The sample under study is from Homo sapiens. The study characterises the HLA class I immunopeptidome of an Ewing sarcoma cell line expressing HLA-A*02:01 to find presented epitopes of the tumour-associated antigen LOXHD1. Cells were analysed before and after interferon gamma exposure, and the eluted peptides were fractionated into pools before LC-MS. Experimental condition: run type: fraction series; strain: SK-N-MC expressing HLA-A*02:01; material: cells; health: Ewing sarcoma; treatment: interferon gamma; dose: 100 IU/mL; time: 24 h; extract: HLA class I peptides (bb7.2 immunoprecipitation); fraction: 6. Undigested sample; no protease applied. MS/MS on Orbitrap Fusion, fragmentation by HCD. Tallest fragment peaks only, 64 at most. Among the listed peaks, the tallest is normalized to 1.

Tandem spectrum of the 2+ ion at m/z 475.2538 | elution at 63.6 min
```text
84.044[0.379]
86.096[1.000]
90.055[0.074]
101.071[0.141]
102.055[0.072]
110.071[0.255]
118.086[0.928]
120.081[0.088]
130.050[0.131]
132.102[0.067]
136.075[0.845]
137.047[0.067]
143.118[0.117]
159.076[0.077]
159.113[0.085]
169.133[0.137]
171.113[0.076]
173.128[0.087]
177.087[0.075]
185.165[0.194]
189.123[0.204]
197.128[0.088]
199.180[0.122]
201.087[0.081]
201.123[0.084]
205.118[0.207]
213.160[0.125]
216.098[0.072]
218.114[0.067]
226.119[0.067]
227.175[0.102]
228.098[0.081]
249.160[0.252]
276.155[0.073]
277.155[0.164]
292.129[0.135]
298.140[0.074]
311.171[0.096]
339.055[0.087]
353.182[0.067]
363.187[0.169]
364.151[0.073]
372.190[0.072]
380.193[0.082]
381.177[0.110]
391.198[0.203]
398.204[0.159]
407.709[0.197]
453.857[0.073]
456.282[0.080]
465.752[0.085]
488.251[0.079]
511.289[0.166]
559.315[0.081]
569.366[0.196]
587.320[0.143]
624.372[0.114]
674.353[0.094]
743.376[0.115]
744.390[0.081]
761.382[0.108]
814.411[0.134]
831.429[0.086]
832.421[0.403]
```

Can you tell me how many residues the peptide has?
Number of residues: 9.

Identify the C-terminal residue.
Valine (V).

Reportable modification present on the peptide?
The answer is no.

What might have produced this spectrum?
YINPVSSAV (prob. 0.99)

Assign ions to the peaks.
86.096: immonium L/I
118.086: y1
136.075: immonium Y
159.076: int(SA)
169.133: int(PV-CO)
171.113: y2-H2O
189.123: y2
197.128: int(PV)
249.160: a2
276.155: y3
277.155: b2
311.171: int(NPV)
363.187: y4
391.198: b3
398.204: int(NPVS)
488.251: b4
559.315: y6
587.320: b5
674.353: b6
743.376: b7-H2O
761.382: b7
814.411: b8-H2O
832.421: b8

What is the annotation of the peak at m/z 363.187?
The identity of the m/z 363.187 peak is y4: the last 4 residues (SSAV), charge 1+.

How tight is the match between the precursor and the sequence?
The calculated m/z is 475.2531, so the error is +1.5 ppm.